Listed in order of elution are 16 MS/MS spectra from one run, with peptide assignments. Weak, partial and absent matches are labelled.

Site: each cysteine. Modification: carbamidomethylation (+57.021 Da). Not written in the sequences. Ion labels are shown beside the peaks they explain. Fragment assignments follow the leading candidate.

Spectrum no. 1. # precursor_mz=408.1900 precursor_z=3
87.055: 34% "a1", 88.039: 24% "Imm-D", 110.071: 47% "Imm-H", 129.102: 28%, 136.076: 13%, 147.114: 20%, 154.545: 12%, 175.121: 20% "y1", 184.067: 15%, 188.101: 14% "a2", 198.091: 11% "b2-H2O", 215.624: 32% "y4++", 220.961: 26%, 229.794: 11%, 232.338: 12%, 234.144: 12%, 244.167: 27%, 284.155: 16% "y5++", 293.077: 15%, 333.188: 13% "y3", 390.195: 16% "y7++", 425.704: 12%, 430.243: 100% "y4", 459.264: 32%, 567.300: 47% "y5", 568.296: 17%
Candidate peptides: {"NTNNPDHPGTR": "99%"}

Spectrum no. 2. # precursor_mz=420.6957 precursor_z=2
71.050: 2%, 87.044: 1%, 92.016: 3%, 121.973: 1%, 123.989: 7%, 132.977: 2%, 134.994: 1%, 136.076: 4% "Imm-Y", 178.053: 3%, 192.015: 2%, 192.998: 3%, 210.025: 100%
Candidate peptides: {"YDTTQGR": "60%", "other": "40%"}

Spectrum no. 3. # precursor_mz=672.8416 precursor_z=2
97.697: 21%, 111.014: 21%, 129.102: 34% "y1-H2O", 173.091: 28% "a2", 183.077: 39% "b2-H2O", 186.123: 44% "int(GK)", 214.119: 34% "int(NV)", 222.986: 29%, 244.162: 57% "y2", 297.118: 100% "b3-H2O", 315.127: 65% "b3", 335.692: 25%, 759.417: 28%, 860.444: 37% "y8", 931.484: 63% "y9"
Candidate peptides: {"EANVATSDQGKPK": "90%"}

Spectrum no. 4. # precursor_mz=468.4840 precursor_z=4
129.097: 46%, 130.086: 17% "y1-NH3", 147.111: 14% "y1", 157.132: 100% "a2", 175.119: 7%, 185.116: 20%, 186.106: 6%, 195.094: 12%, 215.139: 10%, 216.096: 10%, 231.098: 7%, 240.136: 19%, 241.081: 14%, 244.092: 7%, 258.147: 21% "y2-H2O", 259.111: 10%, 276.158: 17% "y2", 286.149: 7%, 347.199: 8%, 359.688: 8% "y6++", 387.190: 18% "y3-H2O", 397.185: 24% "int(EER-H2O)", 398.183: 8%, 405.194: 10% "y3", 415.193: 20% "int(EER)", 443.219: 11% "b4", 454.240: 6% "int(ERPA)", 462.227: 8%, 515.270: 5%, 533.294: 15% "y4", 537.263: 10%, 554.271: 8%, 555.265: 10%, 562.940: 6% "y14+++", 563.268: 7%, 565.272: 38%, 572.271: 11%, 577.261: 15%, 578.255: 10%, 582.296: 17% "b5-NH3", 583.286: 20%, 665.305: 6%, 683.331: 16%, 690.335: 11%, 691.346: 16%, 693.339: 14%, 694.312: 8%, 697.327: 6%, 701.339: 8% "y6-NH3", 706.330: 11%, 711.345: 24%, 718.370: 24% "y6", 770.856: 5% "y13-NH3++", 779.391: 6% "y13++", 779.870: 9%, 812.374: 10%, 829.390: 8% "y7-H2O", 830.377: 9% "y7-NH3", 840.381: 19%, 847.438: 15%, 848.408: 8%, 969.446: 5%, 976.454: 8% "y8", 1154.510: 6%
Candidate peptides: {"ALEERPAQEEGQKEEK": "99%"}

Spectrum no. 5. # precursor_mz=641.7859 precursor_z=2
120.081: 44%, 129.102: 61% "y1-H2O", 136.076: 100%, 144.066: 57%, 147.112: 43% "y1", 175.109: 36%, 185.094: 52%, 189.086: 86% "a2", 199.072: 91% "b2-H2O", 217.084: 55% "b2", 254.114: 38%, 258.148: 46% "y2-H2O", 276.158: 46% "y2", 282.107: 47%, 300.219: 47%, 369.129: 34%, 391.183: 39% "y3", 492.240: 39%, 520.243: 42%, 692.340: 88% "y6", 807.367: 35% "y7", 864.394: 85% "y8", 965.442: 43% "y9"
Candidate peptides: {"DTTTGDSLTDEK": "99%"}

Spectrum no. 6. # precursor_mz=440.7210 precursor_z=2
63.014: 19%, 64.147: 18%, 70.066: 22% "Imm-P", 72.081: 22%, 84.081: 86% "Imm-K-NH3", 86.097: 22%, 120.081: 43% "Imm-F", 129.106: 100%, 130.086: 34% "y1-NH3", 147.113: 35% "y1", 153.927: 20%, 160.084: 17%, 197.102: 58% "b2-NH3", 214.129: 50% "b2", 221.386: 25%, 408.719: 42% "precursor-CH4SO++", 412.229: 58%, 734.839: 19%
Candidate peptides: {"GRPEFM[Oxidation]K": "90%"}

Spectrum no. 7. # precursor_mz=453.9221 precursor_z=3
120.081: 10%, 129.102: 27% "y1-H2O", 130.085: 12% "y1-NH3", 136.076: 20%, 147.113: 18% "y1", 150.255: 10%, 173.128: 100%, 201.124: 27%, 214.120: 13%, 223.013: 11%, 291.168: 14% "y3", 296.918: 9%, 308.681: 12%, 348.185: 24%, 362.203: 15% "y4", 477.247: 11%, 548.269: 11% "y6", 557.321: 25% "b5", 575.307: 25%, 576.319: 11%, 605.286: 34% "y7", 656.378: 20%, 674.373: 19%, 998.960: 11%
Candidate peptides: {"KTDLVVVGADAGSK": "90%"}

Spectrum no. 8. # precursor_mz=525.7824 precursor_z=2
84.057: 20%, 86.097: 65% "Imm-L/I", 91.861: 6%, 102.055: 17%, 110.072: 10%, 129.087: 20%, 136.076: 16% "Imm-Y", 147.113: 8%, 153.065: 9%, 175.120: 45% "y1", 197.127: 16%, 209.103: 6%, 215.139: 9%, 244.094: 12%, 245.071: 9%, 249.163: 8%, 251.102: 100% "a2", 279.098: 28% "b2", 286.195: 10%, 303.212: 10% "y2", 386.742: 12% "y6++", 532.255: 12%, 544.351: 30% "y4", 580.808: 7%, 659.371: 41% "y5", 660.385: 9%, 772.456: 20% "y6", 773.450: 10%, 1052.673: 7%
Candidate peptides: {"DYIDQIKR": "99%"}

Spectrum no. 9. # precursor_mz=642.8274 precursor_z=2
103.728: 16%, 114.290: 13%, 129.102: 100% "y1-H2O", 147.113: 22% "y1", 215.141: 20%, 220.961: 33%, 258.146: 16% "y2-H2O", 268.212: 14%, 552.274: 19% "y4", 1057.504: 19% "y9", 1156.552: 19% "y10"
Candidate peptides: {"KVGEGYVFEEK": "90%"}

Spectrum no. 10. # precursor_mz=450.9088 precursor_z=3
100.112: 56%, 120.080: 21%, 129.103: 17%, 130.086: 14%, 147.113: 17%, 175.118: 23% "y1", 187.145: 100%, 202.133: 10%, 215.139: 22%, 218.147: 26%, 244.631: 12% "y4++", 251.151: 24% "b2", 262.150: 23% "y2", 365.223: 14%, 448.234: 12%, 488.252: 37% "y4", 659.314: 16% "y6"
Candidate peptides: {"LHLNTLGNPESR": "90%"}

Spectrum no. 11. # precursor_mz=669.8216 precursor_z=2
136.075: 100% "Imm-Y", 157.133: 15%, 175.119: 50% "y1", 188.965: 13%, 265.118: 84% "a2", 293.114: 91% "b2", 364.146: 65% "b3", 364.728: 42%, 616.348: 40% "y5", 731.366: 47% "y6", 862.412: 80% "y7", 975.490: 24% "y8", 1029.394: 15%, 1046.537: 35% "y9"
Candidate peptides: {"YEAIMDQVVDR": "99%"}

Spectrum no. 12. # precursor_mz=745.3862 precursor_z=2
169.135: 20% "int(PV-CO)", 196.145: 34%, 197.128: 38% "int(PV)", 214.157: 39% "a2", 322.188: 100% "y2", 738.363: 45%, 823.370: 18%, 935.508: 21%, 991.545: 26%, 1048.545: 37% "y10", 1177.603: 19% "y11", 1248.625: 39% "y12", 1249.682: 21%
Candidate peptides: {"QIAEGGPVTVTDFR": "90%"}

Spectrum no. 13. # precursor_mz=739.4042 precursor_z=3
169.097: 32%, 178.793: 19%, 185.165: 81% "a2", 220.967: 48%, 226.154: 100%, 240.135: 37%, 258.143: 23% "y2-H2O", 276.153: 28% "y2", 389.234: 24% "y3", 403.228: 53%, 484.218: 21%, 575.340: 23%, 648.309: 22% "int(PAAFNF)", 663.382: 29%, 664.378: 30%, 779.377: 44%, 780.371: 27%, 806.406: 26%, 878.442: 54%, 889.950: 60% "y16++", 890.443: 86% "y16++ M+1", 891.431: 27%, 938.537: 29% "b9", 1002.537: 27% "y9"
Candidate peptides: {"VLPKPAAFNFEGDKAELIEK": "90%"}

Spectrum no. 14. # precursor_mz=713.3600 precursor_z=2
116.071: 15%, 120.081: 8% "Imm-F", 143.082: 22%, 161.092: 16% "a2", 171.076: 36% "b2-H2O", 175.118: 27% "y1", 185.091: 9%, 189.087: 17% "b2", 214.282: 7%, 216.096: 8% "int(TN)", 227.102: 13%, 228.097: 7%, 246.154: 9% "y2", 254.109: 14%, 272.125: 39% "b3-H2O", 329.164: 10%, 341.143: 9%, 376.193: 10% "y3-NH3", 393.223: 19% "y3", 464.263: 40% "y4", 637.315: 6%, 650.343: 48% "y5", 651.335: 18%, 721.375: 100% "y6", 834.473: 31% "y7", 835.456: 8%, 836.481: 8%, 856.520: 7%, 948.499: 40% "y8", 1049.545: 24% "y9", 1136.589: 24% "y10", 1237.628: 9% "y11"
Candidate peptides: {"STTSTNIAWAFAR": "99%"}

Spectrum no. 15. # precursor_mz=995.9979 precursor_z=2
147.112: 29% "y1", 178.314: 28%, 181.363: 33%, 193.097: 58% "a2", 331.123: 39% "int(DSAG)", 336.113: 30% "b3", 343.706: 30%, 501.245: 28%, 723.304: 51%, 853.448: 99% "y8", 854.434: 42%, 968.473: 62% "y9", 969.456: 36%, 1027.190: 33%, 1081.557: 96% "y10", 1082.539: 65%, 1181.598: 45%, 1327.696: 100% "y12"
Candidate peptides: {"GYDSAGIFVLDGADNHLVK": "90%"}

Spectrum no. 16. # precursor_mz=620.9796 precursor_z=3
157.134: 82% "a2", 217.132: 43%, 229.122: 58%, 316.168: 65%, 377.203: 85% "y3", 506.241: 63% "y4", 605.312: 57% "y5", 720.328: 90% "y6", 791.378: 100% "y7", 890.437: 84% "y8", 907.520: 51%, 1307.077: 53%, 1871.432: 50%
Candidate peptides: {"AIENPFAVEVADVETEK": "90%"}

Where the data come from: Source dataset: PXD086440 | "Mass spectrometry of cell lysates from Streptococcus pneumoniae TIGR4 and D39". Organisms in this study: Streptococcus pneumoniae TIGR4 and Streptococcus pneumoniae D39. Conditions of this sample: strain: D39; genotype: wild type; material: cell lysate; extract: size-exclusion fractions 4-5, >10 kDa, SDS-PAGE band. Digestion: trypsin. MS instrument: Q Exactive HF.